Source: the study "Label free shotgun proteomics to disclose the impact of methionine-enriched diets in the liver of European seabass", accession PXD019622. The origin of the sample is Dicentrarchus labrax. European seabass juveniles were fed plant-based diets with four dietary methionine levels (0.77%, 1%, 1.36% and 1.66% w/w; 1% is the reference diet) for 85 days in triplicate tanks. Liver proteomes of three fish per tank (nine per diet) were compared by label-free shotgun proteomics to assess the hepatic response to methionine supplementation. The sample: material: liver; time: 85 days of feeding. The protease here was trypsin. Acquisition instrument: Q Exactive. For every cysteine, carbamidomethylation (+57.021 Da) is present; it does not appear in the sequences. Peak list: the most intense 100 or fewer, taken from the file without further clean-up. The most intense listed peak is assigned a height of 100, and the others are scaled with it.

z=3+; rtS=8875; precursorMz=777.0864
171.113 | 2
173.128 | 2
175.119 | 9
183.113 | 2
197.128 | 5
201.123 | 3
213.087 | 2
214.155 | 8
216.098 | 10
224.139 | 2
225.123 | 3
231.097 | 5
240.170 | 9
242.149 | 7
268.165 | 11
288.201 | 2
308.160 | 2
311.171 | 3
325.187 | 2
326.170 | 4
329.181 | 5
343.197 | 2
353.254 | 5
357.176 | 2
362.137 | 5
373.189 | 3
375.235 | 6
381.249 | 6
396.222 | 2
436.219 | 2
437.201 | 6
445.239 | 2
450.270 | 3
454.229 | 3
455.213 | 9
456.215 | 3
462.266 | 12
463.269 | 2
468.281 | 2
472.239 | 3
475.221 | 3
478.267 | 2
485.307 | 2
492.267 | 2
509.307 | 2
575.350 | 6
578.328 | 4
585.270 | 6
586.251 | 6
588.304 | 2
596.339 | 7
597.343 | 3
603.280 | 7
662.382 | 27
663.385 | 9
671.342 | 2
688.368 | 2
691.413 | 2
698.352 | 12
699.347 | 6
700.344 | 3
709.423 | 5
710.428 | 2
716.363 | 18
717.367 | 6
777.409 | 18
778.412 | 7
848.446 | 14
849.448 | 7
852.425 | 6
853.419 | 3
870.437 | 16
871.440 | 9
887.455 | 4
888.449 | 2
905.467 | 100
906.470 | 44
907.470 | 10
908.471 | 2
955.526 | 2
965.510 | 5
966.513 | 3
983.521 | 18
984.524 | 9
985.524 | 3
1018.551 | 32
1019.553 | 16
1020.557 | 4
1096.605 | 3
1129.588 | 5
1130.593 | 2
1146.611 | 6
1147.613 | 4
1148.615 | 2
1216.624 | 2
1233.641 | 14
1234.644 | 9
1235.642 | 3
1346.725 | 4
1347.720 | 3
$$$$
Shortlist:
#1 QLTEMLPGILSQLGADSLSSLR (secure, 99%)
Error: +0.6 ppm; Intensity explained: 86%; Backbone bonds with an ion: 18 of 21; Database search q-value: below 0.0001
Annotation: 171.113 int(GI) | 173.128 int(LS-28) | 175.119 y1 | 183.113 int(LS-18) | 201.123 int(LS) | 213.087 int(TE-18) | 214.155 a2 | 216.098 int(SQ) | 224.139 b2-18 | 225.123 b2-17 | 231.097 int(TE) | 242.149 b2 | 268.165 int(LPG) | 288.201 y2 | 311.171 int(LSQ-18) | 325.187 b3-18 | 326.170 b3-17 | 329.181 int(LSQ) | 343.197 b3 | 357.176 int(LGAD) | 362.137 int(TEM) | 375.235 y3 | 381.249 int(LPGI) | 445.239 y4-17 | 454.229 b4-18 | 455.213 b4-17 | 456.215 b4-17 iso1 | 462.266 y4 | 463.269 y4 iso1 | 468.281 int(PGILS) | 472.239 b4 | 475.221 int(LTEM) | 575.350 y5 | 585.270 b5-18 | 586.251 b5-17 | 596.339 int(PGILSQ) | 597.343 int(PGILSQ) iso1 | 603.280 b5 | 662.382 y6 | 663.385 y6 iso1 | 688.368 a6 | 698.352 b6-18 | 716.363 b6 | 717.367 b6 iso1 | 848.446 y8 | 849.448 y8 iso1 | 852.425 b8-18 | 870.437 b8 | 871.440 b8 iso1 | 887.455 y9-18 | 905.467 y9 | 906.470 y9 iso1 | 907.470 y9 iso2 | 908.471 y9 iso3 | 955.526 a9 | 965.510 b9-18 | 966.513 b9-18 iso1 | 983.521 b9 | 984.524 b9 iso1 | 985.524 b9 iso2 | 1018.551 y10 | 1019.553 y10 iso1 | 1020.557 y10 iso2 | 1096.605 b10 | 1129.588 y11-17 | 1130.593 y11-17 iso1 | 1146.611 y11 | 1147.613 y11 iso1 | 1148.615 y11 iso2 | 1216.624 y12-17 | 1233.641 y12 | 1234.644 y12 iso1 | 1235.642 y12 iso2 | 1346.725 y13 | 1347.720 y13 iso1